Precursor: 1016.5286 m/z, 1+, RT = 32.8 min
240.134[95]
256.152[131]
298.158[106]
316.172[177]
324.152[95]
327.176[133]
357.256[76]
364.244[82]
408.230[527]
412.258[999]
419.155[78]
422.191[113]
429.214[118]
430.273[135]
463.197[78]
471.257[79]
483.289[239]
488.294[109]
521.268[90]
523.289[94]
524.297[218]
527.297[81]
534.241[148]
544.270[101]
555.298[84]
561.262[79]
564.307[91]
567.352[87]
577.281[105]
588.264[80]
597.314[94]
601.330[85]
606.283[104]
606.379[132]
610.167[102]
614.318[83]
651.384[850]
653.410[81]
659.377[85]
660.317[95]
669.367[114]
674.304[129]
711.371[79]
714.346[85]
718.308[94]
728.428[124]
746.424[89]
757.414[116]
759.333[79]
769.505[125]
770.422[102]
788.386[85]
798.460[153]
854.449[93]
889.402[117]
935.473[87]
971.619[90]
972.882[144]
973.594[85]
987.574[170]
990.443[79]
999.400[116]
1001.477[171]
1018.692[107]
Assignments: y4 = 412.258, y5 = 483.289, y7 = 651.384, y8 = 798.460, b4 = 463.197, b5 = 534.241, internal PAA = 240.134, internal FPA = 316.172, internal PAAPA = 408.230
Top hit: SMFPAAPAPK
Assignment confidence: secure, 98%
PTMs: none | Molecular formula: C47H73N11O12S | Explained intensity: 36% | Bonds covered: 5 of 9 | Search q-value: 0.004 | Protein match: RNA-binding protein 47 (RBM47, A0AV96) | Protein positions: 454-463 | Organism: Homo sapiens | Precursor neutral mass: 1015.521 Da | Order taken from the database: S1-M2, P7-K10

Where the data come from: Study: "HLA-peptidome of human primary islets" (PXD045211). organism=Homo sapiens. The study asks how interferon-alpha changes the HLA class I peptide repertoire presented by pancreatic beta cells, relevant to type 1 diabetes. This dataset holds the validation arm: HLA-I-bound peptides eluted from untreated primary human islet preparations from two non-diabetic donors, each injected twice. Recorded for this sample: material: pancreatic islets; clinical group: non-diabetic donor; treatment: none (untreated); extract: HLA class I-bound peptides (W6/32 immunoprecipitation). A protease was not used on the sample before the peptides were measured. What were the spectra measured on? timsTOF SCP.